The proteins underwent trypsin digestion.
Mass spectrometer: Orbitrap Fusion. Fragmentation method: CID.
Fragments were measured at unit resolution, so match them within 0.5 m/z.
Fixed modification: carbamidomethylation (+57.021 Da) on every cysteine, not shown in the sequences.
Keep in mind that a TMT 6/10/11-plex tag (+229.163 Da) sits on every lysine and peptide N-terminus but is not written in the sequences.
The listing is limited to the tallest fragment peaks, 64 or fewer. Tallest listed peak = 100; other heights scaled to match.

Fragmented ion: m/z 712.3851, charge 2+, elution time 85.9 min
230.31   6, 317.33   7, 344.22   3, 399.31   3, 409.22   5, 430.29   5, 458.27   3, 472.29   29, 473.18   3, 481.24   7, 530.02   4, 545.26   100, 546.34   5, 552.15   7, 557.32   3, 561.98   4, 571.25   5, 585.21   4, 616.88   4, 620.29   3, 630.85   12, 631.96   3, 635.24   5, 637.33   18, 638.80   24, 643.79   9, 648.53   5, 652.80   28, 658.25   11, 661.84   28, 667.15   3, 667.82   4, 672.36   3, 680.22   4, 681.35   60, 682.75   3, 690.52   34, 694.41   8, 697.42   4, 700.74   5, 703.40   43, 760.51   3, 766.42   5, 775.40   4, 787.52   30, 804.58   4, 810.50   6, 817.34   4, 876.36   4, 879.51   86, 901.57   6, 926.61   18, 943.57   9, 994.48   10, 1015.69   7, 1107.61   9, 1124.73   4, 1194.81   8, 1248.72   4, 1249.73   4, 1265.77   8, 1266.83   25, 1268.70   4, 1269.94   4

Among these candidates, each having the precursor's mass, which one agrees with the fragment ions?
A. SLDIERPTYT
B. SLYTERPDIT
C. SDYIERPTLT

Choose A, SLDIERPTYT.

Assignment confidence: 99%
Ions assigned:
m/z 481.24: y4
m/z 637.33: y5 +R
m/z 766.42: y6 +E
m/z 879.51: y7 +I
m/z 994.48: y8 +D
m/z 1107.61: y9 +L
m/z 317.33: b1 +S
m/z 430.29: b2 +L
m/z 545.26: b3 +D
m/z 658.25: b4 +I
m/z 787.52: b5 +E
m/z 943.57: b6 +R
m/z 472.29: b6++
m/z 652.80: b9++ +PTY
m/z 620.29: y5-NH3
m/z 926.61: b6-NH3
m/z 703.40: precursor-H2O++
m/z 546.34: b3 iso1